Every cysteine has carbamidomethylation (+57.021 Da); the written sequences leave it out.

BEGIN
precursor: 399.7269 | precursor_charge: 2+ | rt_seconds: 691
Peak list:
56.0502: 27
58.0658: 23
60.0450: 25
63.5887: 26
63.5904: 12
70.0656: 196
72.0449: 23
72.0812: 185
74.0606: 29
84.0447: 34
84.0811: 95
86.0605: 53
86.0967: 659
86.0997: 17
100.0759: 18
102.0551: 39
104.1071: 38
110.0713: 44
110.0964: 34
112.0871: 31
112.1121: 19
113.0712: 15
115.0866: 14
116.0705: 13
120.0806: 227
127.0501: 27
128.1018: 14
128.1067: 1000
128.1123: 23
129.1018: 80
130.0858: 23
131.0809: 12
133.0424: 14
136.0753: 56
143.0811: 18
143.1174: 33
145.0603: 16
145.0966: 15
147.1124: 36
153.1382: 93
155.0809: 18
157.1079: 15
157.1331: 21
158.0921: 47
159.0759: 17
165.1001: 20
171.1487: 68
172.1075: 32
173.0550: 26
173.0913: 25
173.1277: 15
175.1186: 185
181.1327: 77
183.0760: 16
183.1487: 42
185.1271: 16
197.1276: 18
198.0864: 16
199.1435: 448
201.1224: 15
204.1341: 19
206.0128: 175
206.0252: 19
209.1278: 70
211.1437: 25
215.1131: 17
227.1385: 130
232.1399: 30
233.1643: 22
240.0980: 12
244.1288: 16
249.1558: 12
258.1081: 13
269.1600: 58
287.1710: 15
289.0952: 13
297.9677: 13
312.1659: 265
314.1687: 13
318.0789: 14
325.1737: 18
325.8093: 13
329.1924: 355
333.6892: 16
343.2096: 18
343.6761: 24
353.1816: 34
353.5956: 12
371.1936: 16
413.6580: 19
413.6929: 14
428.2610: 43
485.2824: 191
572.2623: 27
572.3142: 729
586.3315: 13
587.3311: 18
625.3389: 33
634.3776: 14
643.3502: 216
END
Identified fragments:
60.0450  immonium S
70.0656  immonium P
72.0812  immonium V
86.0967  immonium L/I
112.0871  immonium R-NH3
127.0501  internal-SG-H2O
128.1067  a1
131.0809  internal-AS-CO
145.0603  internal-SG
155.0809  internal-PG
157.1079  y1-H2O
158.0921  y1-NH3
159.0759  internal-AS
175.1186  y1
197.1276  internal-VP
199.1435  a2
209.1278  b2-H2O
215.1131  y2-NH3
227.1385  b2
232.1399  y2
244.1288  internal-SGV
312.1659  y3-NH3
314.1687  b3
329.1924  y3
353.1816  b4-H2O
371.1936  b4
428.2610  y4
485.2824  y5
572.3142  y6
625.3389  y7-H2O
643.3502  y7
Proposed peptide: (+42.01)-LASGVPGR
P(correct): 85%
Could also be: something else (prob. 15%)
PTMs: acetylation on the N-terminus; Elemental formula: C34H59N11O11; Calculated mass: 797.4396 Da; Precursor mass error: -0.4 ppm; Bond coverage: 7 of 7; Organism: Mus musculus; Stretches of unproven order: none

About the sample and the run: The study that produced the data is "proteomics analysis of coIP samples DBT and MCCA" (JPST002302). Derived from Mus musculus. The sample: genotype: wild type; treatment: IgG control pull-down. Proteolysis was carried out with trypsin. MS/MS on Q Exactive, fragmentation by HCD.